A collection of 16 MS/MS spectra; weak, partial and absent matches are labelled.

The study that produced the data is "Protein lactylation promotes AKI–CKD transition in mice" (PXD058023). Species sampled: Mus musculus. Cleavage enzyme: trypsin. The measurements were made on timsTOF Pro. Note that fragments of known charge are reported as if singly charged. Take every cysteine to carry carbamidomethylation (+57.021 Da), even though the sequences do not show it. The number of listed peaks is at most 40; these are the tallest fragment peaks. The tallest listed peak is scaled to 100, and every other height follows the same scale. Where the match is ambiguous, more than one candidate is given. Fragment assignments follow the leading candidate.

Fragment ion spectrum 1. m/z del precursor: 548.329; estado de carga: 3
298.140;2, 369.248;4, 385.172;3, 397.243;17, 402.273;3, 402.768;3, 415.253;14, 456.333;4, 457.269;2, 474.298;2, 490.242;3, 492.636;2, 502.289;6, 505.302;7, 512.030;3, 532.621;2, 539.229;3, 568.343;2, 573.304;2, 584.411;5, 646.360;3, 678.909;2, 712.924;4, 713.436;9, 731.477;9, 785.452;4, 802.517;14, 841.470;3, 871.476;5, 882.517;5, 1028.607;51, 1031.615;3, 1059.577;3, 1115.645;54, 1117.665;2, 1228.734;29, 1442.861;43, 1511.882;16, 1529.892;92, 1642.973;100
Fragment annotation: y5 (584.411), y6 +F (731.477), y7 +A (802.517), y9 +PE (1028.607), y10 +S (1115.645), y11 +I (1228.734), y12 +K[hydroxyisobutyryl] (1442.861), y13 +S (1529.892), b3 +ISK[hydroxyisobutyryl] (415.253), b7 (841.470), b9 +AF (1059.577), y12-H2O^2+ (712.924), y13-H2O (1511.882), b3-H2O (397.243), parent (1642.973), internal PEA (298.140), internal SPEA (385.172), internal SK[hydroxyisobutyryl]IS (502.289), internal PEAFK (573.304)
Assignment: ISK[hydroxyisobutyryl]ISPEAFKPLVK
Certainty: very likely, 90%
Lower-ranked matches: n/a
Theoretical neutral mass: 1641.9705 Da
Organism: Mus musculus

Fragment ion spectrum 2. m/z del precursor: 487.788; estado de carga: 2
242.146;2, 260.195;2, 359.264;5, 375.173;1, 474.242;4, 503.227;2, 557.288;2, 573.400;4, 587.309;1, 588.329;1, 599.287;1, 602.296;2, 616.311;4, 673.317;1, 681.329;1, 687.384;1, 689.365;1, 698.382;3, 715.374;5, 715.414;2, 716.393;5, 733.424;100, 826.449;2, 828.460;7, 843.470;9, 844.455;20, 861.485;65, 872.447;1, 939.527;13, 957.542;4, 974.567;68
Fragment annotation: y2 +LK (260.195), y3 +V (359.264), y4 +K[hydroxyisobutyryl] (573.400), y5 +C (733.424), y6 +Q (861.485), b2 +IQ (242.146), b4 +CK[hydroxyisobutyryl] (616.311), b5 +V (715.374), b6 +L (828.460), y5-NH3 (716.393), y6-NH3 (844.455), b4-NH3 (599.287), a5 (687.384), parent (974.567), internal QCK[hydroxyisobutyryl] (503.227), internal QCK[hydroxyisobutyryl]V (602.296)
Assignment: IQCK[hydroxyisobutyryl]VLK
Certainty: very likely, 90%
Lower-ranked matches: n/a
Theoretical neutral mass: 973.5630 Da
Organism: Mus musculus

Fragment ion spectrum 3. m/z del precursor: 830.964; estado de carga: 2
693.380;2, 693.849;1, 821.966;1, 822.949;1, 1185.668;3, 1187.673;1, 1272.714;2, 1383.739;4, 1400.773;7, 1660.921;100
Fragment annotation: y9 (1185.668), y10 +S (1272.714), y11 +Q (1400.773), b11^2+ (693.849), y11-NH3 (1383.739), parent-H2O^2+ (821.966), parent (1660.921)
Assignment: FIQSPEDLEK[hydroxyisobutyryl]LKK
Certainty: long shot, 20%
Lower-ranked matches: FIQSPEDLEKLK[hydroxyisobutyryl]K [long shot, 15%]; another sequence or form [likely, 65%]

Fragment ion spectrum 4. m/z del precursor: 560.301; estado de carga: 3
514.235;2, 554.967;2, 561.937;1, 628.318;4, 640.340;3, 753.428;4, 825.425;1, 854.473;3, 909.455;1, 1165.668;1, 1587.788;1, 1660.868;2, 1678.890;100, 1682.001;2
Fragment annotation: y5 (640.340), y6 +I (753.428), y7 +T (854.473), y9 +PK[hydroxyisobutyryl] (1165.668), b5 (514.235), b7 +PK[hydroxyisobutyryl] (825.425), b8-NH3 (909.455), parent (1678.890)
Assignment: RGDQGPK[hydroxyisobutyryl]TIDQIHK
Certainty: toss-up, 40%
Lower-ranked matches: another sequence or form [toss-up, 60%]

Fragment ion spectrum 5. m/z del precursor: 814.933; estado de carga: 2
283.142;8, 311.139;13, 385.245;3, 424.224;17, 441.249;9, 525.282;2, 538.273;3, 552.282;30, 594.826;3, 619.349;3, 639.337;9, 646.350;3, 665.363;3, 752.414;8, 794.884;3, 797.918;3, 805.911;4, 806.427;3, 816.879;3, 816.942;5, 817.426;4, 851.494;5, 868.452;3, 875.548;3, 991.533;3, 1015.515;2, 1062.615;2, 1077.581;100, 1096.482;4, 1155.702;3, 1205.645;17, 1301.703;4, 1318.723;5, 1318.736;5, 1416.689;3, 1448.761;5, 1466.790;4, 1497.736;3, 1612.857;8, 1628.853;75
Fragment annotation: y4 (639.337), y5 +L (752.414), y6 +V (851.494), y8 +PE (1077.581), y9 +Q (1205.645), y10 +L (1318.723), b2 +YF (311.139), b3 +L (424.224), b4 +Q (552.282), y11-NH3 (1448.761), a2 (283.142), parent-NH3^2+ (806.427), parent (1628.853)
Assignment: YFLQPEVLDK[hydroxyisobutyryl]YK
Certainty: very likely, 85%
Lower-ranked matches: YFLQPEVLDKYK[hydroxyisobutyryl] [long shot, 5%]
Theoretical neutral mass: 1627.8498 Da
Organism: Mus musculus

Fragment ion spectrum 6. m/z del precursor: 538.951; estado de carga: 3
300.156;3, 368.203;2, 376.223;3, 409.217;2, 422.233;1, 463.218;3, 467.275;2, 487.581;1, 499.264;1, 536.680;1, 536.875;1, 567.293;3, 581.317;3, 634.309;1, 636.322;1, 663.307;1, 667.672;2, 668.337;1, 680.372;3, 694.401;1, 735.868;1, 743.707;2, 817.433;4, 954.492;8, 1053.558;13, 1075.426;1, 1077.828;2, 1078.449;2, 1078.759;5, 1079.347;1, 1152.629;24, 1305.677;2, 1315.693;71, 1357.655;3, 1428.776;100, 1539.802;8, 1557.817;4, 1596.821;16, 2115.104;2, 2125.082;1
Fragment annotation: y4 (567.293), y5 +L (680.372), y6 +H (817.433), y6^2+ (409.217), y7 +H (954.492), y8 +V (1053.558), y9 +V (1152.629), y10 +Y (1315.693), y11 +L (1428.776), y12 +E (1557.817), b3 +GEL (300.156), b4 +Y (463.218), b11 (1305.677), y12-H2O (1539.802), internal LYV (376.223), internal YVVH (499.264)
Assignment: GELYVVHHLWAYK
Certainty: near certain, 99%
Lower-ranked matches: n/a
Theoretical neutral mass: 1613.8354 Da
Organism: Mus musculus

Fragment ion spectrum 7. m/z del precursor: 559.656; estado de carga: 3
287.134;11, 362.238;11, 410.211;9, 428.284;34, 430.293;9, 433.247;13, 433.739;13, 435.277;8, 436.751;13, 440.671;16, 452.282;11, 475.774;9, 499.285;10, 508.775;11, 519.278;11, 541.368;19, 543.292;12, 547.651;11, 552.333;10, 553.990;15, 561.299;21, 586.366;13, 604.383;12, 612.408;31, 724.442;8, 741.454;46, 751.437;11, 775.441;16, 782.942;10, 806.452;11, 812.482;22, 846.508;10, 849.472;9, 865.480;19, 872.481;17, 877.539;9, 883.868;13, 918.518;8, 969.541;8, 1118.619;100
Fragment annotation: y4 (428.284), y5 +L (541.368), y6 +A (612.408), y7 +E (741.454), y8 +A (812.482), b4 (435.277), b7 +K[hydroxyisobutyryl]TD (865.480), b7^2+ (433.247), b8-H2O (918.518), parent-NH3^3+ (553.990)
Assignment: LHLAK[hydroxyisobutyryl]TDAEALPALK
Certainty: toss-up, 40%
Lower-ranked matches: another sequence or form [toss-up, 60%]

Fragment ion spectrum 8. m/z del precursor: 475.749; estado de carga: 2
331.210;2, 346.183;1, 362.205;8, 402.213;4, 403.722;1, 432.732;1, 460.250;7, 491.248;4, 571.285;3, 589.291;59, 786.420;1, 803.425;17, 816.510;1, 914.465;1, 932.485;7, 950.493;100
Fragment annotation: y3 +GVR (331.210), y4 +E (460.250), y5 +E (589.291), y6 +K[hydroxyisobutyryl] (803.425), y6^2+ (402.213), b2 +FK[hydroxyisobutyryl] (362.205), b3 +E (491.248), y5-H2O (571.285), parent (950.493)
Assignment: FK[hydroxyisobutyryl]EEGVR
Certainty: very likely, 90%
Lower-ranked matches: n/a
Theoretical neutral mass: 949.4869 Da
Organism: Mus musculus

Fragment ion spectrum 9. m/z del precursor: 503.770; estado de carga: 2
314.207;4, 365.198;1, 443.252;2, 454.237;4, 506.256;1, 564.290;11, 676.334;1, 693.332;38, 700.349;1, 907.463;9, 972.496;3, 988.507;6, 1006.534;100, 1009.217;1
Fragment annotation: y4 (564.290), y5 +E (693.332), y6 +K[hydroxyisobutyryl] (907.463), y6^2+ (454.237), b2 +VK[hydroxyisobutyryl] (314.207), b3 +E (443.252), parent (1006.534)
Assignment: VK[hydroxyisobutyryl]EFQNR
Certainty: very likely, 90%
Lower-ranked matches: n/a
Theoretical neutral mass: 1005.5243 Da
Organism: Mus musculus

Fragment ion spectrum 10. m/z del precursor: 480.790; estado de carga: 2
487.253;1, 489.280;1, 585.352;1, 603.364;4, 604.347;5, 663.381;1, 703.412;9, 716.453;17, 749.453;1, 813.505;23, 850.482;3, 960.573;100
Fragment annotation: y4 (603.364), y5 +L (716.453), y6 +P (813.505), b4 (487.253), y4-H2O (585.352), parent (960.573)
Assignment: FPLELK[hydroxyisobutyryl]K
Certainty: likely, 80%
Lower-ranked matches: FPLELKK[hydroxyisobutyryl] [long shot, 5%]

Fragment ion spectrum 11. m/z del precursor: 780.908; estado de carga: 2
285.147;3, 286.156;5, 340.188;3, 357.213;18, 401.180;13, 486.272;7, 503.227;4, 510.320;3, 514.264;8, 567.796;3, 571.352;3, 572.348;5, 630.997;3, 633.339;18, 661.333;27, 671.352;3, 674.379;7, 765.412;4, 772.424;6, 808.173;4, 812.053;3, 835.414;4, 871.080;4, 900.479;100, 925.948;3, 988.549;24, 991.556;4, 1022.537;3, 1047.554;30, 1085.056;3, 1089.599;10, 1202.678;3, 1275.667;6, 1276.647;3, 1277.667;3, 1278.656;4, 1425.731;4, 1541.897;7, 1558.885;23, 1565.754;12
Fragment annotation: y5 (674.379), y7 +PE (900.479), y8 +F (1047.554), y10 +DL (1275.667), b2 +VW (286.156), b3 +D (401.180), b4 +L (514.264), b5 +F (661.333), a4 (486.272), a5 (633.339)
Assignment: VWDLFPEADK[hydroxyisobutyryl]VR
Certainty: toss-up, 40%
Lower-ranked matches: another sequence or form [toss-up, 60%]

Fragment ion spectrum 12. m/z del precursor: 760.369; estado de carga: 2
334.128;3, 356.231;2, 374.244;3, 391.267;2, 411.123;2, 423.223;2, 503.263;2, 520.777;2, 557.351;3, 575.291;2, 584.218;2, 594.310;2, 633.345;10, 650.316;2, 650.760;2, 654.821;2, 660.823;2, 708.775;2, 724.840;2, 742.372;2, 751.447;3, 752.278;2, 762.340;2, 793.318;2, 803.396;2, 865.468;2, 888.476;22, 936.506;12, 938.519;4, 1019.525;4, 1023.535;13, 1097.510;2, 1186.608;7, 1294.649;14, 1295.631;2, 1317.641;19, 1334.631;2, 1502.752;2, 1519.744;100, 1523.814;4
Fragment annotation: y3 +FEK (423.223), y7 (936.506), y8 +S (1023.535), y9 +Y (1186.608), y10 +M (1317.641), y11^2+ +M (724.840), b3 +AMM (334.128), b5 +YS (584.218), b9 (1097.510), y8-H2O^2+ (503.263), y10-H2O^2+ (650.316), b7-H2O (752.278)
Assignment: AMMYSGELK[hydroxyisobutyryl]FEK
Certainty: very likely, 85%
Lower-ranked matches: another sequence or form [long shot, 15%]
Theoretical neutral mass: 1518.7098 Da
Organism: Mus musculus

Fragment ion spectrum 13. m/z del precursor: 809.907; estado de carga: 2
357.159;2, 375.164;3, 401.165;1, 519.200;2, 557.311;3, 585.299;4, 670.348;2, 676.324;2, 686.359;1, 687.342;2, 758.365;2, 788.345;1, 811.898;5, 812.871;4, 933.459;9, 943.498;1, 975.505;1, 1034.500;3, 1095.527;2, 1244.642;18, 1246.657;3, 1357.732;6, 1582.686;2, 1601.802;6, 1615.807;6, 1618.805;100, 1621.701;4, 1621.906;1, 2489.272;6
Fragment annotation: y5 (676.324), y7 +GK[Lactyl] (933.459), y8 +T (1034.500), y10 +PL (1244.642), y11 +L (1357.732), b3 +CTL (375.164), b5 +PL (585.299), b6 +T (686.359), b8 +GK[Lactyl] (943.498), y11-H2O^2+ (670.348), b3-H2O (357.159), a5 (557.311), parent (1618.805)
Assignment: CTLPLTGK[Lactyl]QCVNR
Certainty: toss-up, 40%
Lower-ranked matches: another sequence or form [toss-up, 60%]

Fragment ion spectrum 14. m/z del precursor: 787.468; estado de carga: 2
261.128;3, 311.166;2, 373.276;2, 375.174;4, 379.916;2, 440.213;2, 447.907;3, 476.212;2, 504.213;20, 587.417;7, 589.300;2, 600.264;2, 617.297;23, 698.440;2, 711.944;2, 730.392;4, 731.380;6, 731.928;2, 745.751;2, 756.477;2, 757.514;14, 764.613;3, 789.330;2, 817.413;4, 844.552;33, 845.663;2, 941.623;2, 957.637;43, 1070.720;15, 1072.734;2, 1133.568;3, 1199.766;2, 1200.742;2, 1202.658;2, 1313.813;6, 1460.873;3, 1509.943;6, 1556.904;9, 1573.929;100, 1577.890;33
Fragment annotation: y3 +ILK (373.276), y4 +K[hydroxyisobutyryl] (587.417), y6 +GI (757.514), y7 +S (844.552), y8 +L (957.637), y9 +I (1070.720), y10 +E (1199.766), y11 +N (1313.813), b2 +IM[Oxidation] (261.128), b3 +N (375.174), b4 +E (504.213), b5 +I (617.297), b6 +L (730.392), b7 +S (817.413), b4-CH4SO (440.213), b5-NH3 (600.264), a5 (589.300), parent (1573.929)
Assignment: IM[Oxidation]NEILSGIK[hydroxyisobutyryl]ILK
Certainty: very likely, 90%
Lower-ranked matches: n/a
Theoretical neutral mass: 1572.9161 Da

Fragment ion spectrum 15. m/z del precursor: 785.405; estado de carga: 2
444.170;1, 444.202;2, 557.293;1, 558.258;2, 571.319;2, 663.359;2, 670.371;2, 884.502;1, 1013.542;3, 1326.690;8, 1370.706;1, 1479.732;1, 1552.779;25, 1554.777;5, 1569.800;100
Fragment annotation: y3 +CHK (444.202), y4 +L (557.293), y5 +I (670.371), y6 +K[hydroxyisobutyryl] (884.502), y7 +E (1013.542), y10 +DEI (1370.706), b4 (444.170), parent (1569.800)
Assignment: QADEIEK[hydroxyisobutyryl]ILCHK
Certainty: toss-up, 40%
Lower-ranked matches: another sequence or form [toss-up, 60%]

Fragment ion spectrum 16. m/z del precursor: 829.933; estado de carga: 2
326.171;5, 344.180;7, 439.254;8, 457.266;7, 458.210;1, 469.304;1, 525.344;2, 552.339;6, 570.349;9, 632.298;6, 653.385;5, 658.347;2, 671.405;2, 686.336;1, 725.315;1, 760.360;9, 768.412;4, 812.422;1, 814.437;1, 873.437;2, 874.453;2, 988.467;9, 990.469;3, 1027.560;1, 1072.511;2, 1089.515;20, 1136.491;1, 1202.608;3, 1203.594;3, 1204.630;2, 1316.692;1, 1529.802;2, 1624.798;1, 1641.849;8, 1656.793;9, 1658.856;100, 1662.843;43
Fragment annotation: y5 (632.298), y6 +Q (760.360), y7 +L (873.437), y8 +D (988.467), y9 +T (1089.515), y10 +I (1202.608), y11^2+ +L (658.347), y12 +K[hydroxyisobutyryl] (1529.802), b2 +EK[hydroxyisobutyryl] (344.180), b3 +L (457.266), b4 +I (570.349), b5 +T (671.405), b8 +DLQ (1027.560), y9-NH3 (1072.511), b2-H2O (326.171), b3-H2O (439.254), b4-H2O (552.339), b5-H2O (653.385), b6-H2O (768.412), parent (1658.856)
Assignment: EK[hydroxyisobutyryl]LITDLQDQNQK
Certainty: very likely, 90%
Lower-ranked matches: n/a
Theoretical neutral mass: 1657.8523 Da
Organism: Mus musculus